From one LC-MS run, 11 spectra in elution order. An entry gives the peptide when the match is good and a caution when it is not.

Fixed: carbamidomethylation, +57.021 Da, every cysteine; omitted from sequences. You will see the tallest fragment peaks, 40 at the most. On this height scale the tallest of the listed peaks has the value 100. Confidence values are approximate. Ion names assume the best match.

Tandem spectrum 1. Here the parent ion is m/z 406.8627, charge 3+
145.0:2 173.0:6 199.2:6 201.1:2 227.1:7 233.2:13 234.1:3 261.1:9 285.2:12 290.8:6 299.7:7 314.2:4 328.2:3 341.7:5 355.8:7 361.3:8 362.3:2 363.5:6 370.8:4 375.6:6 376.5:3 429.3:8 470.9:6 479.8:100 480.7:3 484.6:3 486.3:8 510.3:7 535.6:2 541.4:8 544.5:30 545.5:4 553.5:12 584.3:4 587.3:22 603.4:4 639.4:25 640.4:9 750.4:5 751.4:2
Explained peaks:
m/z 299.7: y5²⁺
m/z 429.3: y8²⁺
m/z 479.8: y9²⁺
m/z 553.5: y10²⁺
m/z 261.1: b2
m/z 750.4: b7
m/z 544.5: y10-H2O²⁺
m/z 233.2: a2
m/z 751.4: b7 M+1
Best candidate: LFTGSDEHGQK
Certainty: favoured
Also possible: none in contention

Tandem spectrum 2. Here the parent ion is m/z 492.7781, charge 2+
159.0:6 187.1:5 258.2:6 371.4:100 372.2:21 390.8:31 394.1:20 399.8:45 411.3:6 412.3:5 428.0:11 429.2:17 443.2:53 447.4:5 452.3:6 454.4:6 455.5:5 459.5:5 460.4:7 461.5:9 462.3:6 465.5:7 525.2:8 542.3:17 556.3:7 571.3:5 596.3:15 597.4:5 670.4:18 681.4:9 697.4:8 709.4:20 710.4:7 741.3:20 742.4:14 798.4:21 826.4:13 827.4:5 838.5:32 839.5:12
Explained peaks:
m/z 443.2: y4
m/z 556.3: y5
m/z 670.4: y6
m/z 798.4: y7
m/z 399.8: y7²⁺
m/z 187.1: b2
m/z 429.2: b4
m/z 542.3: b5
m/z 838.5: b8
m/z 411.3: b4-H2O
m/z 525.2: b5-NH3
m/z 159.0: a2
m/z 839.5: b8 M+1
Best candidate: SVQNLPQAK
Certainty: probable
Also possible: none in contention
Elemental formula: C42H73N13O14

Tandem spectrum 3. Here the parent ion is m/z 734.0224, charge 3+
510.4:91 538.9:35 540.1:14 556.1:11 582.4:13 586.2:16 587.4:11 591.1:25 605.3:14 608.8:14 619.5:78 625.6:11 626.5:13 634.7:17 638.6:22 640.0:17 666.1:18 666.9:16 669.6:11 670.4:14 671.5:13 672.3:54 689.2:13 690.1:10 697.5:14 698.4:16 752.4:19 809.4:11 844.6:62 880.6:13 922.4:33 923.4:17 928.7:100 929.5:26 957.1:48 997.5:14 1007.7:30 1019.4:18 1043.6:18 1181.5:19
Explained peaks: none made
Best candidate: unassigned

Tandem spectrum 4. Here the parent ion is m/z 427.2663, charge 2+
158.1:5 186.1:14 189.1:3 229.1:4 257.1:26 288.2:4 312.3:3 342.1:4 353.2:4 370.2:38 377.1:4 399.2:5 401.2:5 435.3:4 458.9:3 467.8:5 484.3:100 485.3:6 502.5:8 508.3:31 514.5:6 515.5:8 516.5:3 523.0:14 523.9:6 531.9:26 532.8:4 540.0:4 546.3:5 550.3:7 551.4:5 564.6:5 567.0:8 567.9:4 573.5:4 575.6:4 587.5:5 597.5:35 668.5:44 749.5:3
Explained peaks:
m/z 484.3: y4
m/z 597.5: y5
m/z 668.5: y6
m/z 186.1: b2
m/z 257.1: b3
m/z 370.2: b4
m/z 353.2: b4-NH3
m/z 229.1: a3
m/z 485.3: y4 M+1
Best candidate: NAAIPLVR
Certainty: favoured
Also possible: none in contention

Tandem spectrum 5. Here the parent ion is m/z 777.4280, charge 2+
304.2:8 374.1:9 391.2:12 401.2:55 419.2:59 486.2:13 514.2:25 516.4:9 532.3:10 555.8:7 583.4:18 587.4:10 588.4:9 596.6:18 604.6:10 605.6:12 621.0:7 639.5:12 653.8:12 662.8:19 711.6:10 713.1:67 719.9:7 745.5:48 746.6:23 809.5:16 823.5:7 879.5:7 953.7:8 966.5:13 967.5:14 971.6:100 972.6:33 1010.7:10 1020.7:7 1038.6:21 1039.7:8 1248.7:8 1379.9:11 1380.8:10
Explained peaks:
m/z 419.2: y3
m/z 516.4: y4
m/z 587.4: y5
m/z 745.5: y7
m/z 971.6: y9
m/z 486.2: y9²⁺
m/z 621.0: y11²⁺
m/z 713.1: y13²⁺
m/z 583.4: b5
m/z 809.5: b7
m/z 967.5: b9
m/z 1038.6: b10
m/z 1248.7: b12
m/z 1379.9: b13
m/z 401.2: y3-H2O
m/z 953.7: y9-H2O
m/z 1020.7: b10-H2O
m/z 746.6: y7 M+1
m/z 972.6: y9 M+1
m/z 1039.7: b10 M+1
m/z 1380.8: b13 M+1
Best candidate: ELALRPEGTAPIMR
Certainty: secure
Also possible: none in contention
Elemental formula: C67H116N20O20S

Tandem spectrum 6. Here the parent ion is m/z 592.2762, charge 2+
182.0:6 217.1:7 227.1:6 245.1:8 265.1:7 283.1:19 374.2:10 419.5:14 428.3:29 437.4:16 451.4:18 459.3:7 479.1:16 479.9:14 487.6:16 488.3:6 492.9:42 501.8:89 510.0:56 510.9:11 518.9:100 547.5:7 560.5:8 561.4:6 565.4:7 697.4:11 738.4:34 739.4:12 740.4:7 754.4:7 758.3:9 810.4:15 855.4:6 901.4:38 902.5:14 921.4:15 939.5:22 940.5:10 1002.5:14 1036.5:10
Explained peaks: none made
Best candidate: not identified

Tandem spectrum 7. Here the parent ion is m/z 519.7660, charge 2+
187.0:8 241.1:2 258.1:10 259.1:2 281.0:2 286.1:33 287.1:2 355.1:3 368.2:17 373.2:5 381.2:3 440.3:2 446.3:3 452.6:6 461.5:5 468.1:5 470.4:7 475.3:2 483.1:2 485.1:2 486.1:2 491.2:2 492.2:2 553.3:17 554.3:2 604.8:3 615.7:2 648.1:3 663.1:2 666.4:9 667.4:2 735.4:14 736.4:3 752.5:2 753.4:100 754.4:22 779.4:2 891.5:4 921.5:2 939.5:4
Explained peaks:
m/z 381.2: y3
m/z 553.3: y5
m/z 666.4: y6
m/z 753.4: y7
m/z 939.5: y8
m/z 470.4: y8²⁺
m/z 286.1: b2
m/z 373.2: b3
m/z 735.4: y7-H2O
m/z 368.2: y7-H2O²⁺
m/z 921.5: y8-H2O
m/z 355.1: b3-H2O
m/z 468.1: b4-H2O
m/z 258.1: a2
m/z 554.3: y5 M+1
m/z 667.4: y6 M+1
m/z 754.4: y7 M+1
Best candidate: VWSLGDAYK
Certainty: probable
Also possible: none in contention
Elemental formula: C49H71N11O14

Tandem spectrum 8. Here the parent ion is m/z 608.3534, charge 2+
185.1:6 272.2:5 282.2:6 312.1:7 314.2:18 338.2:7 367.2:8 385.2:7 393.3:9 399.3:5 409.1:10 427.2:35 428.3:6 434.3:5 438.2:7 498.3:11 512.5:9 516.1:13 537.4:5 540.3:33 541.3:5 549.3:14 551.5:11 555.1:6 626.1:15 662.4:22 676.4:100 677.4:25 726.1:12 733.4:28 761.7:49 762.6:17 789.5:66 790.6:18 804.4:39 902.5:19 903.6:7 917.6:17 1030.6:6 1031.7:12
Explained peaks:
m/z 393.3: y3
m/z 676.4: y6
m/z 789.5: y7
m/z 902.5: y8
m/z 1031.7: y9
m/z 185.1: b2
m/z 314.2: b3
m/z 427.2: b4
m/z 540.3: b5
m/z 409.1: b4-H2O
m/z 399.3: a4
m/z 428.3: b4 M+1
m/z 541.3: b5 M+1
m/z 677.4: y6 M+1
m/z 790.6: y7 M+1
m/z 903.6: y8 M+1
Best candidate: AIEIIAPDVFK
Certainty: probable
Also possible: none in contention
Elemental formula: C58H94N12O16

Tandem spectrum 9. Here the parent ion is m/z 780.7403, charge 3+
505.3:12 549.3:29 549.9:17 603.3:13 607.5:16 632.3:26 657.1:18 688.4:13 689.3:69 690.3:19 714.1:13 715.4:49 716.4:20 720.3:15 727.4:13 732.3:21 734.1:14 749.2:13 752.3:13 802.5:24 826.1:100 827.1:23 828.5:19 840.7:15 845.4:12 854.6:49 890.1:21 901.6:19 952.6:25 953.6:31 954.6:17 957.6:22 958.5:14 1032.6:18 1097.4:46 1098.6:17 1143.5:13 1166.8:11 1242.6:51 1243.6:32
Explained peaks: none made
Best candidate: no reliable match

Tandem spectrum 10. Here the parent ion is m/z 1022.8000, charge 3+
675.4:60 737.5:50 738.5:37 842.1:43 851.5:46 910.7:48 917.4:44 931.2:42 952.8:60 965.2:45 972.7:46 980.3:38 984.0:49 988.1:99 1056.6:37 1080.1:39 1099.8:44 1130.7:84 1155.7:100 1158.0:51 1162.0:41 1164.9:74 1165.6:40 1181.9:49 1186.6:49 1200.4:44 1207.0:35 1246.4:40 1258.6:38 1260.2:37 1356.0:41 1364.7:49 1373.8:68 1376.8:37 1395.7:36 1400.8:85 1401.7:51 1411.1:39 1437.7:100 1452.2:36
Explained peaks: none made
Best candidate: no reliable match

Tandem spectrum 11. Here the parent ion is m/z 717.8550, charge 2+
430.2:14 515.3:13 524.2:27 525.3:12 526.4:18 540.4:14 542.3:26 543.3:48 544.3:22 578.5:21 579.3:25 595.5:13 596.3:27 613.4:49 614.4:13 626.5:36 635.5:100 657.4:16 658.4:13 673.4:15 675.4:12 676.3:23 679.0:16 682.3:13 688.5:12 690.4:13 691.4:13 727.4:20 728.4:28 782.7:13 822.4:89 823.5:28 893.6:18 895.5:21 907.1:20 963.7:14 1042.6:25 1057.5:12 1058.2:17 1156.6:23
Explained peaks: none made
Best candidate: unknown

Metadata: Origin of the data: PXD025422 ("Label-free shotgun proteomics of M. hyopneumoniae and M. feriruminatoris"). The study covers Mesomycoplasma hyopneumoniae 232 and Mycoplasma feriruminatoris. Sample details: strain: 232; material: cells; medium: Hayflick medium without glucose with 0.5% sodium pyruvate; time: 48 h growth. Enzyme used for proteolysis: trypsin. The fragmentation method was CID, and the measurements were made on LTQ Orbitrap Velos. Fragment masses are of low resolution, good to about 0.5 m/z.